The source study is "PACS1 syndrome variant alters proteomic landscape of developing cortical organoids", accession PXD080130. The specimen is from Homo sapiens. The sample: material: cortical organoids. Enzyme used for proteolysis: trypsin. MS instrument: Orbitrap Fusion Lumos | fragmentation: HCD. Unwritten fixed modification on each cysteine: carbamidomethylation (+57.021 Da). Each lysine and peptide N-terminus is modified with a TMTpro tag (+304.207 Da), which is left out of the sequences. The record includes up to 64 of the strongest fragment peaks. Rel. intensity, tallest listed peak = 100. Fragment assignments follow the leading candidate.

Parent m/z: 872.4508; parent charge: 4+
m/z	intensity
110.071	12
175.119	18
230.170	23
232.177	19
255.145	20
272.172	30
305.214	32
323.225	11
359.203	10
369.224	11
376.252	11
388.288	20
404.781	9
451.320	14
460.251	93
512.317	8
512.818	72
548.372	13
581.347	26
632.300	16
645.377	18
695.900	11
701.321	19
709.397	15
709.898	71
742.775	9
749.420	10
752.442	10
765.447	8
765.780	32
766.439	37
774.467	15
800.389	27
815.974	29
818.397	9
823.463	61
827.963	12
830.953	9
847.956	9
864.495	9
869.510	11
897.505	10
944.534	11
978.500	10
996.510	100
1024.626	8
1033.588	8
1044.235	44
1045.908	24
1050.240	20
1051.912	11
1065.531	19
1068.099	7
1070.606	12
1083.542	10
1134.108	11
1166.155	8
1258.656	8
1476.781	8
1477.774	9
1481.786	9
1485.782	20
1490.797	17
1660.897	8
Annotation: 996.510 -> y10-H3PO4; 460.251 -> y4; 512.818 -> b4++; 709.898 -> b8++; 766.439 -> b9++; 305.214 -> cleaved tag; 272.172 -> y2; 815.974 -> b10++; 800.389 -> y8-H3PO4; 581.347 -> b5++; 255.145 -> y2-NH3; 701.321 -> y7-H3PO4; 645.377 -> b7++; 175.119 -> y1; 632.300 -> y6; 110.071 -> Imm-H; 376.252 -> b1; 359.203 -> y3; 897.505 -> b11++; 847.956 -> parent-H3PO4++++; 742.775 -> b12+++; 404.781 -> b2++; 1024.626 -> b4
Matches: {"AKTDHGAEIVYKS[Phospho]PVVS[Phospho]GDTSPR": "fair, 80%", "AKTDHGAEIVY[Phospho]KSPVVS[Phospho]GDTSPR": "speculative, 20%"}
From protein: Microtubule-associated protein tau (MAPT, P10636)
Species: Homo sapiens
Measured neutral mass: 3485.774 Da